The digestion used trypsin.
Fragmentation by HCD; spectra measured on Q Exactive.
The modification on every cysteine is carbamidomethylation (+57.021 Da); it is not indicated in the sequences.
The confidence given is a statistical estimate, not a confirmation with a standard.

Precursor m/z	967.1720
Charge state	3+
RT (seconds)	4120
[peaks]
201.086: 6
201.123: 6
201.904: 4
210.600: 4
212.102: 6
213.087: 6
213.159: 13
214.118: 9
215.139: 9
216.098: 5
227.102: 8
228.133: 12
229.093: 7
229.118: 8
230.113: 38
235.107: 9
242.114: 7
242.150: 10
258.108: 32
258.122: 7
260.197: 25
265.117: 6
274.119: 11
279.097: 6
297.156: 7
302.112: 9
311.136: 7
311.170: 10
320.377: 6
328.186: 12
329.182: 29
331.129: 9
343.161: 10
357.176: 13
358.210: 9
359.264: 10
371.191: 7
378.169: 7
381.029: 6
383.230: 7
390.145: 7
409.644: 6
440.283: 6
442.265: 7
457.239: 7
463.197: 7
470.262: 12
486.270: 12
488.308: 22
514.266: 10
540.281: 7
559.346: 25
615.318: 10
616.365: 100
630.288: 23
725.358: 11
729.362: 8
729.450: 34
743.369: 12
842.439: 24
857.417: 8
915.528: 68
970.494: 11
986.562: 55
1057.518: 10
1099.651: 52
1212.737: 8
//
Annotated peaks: no assignments
ID: none found
Observed mass: 2898.494 Da